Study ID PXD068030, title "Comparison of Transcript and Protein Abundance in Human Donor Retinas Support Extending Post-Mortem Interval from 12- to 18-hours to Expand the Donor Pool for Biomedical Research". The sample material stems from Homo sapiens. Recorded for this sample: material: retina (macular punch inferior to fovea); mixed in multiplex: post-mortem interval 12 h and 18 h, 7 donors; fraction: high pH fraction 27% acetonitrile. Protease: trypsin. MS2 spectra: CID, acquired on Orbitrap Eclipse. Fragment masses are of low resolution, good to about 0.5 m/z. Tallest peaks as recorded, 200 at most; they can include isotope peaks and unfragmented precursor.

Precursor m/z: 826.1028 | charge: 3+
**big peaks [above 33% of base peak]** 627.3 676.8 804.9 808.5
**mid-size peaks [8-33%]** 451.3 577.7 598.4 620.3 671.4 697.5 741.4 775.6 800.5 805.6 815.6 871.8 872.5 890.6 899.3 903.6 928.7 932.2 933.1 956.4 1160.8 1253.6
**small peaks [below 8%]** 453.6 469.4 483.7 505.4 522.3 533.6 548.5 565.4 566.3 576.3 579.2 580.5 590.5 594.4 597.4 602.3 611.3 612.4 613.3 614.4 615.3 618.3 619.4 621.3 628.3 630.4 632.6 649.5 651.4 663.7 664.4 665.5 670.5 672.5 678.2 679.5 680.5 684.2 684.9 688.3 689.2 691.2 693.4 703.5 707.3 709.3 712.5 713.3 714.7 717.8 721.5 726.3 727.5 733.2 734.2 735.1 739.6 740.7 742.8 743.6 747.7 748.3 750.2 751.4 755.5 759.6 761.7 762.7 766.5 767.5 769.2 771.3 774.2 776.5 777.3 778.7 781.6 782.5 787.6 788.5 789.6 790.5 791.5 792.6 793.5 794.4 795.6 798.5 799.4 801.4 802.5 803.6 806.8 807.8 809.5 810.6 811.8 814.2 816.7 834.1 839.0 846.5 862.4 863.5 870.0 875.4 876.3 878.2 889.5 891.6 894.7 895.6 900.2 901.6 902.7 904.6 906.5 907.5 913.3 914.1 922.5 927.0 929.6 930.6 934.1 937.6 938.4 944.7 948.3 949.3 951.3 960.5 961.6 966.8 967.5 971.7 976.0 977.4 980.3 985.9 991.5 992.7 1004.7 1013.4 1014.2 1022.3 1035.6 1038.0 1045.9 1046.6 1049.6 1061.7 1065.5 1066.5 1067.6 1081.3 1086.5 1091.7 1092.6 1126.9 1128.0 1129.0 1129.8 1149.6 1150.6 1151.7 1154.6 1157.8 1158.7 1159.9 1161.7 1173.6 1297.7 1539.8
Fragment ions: 451.3 -> y1; 565.4 -> b2; 614.4 -> y2; 615.3 -> y2 M+1; 671.4 -> y3; 672.5 -> y3 M+1; 800.5 -> y4; 801.4 -> y4 M+1; 899.3 -> y12^2+; 903.6 -> b12^2+; 906.5 -> b5; 932.2 -> b13^2+; 937.6 -> y5; 938.4 -> y5 M+1; 956.4 -> y13^2+; 1035.6 -> b6; 1066.5 -> y6; 1067.6 -> y6 M+1; 1150.6 -> b7; 1151.7 -> b7 M+1; 1297.7 -> b8; 1539.8 -> b10
Candidate peptides:
1. [+304.2071]-M[+15.9949]LDLLEDFLEHEGYK[+304.2071] - 0.99
Modifications: a TMTpro tag on the N-terminus, oxidation on M1 and a TMTpro tag on K15
Calculated monoisotopic mass: 2475.2853 Da
Precursor mass error: +0.5 ppm
Matched intensity: 13%
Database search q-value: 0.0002
Organism: Homo sapiens
Order not fixed by the main ion series: M1-L2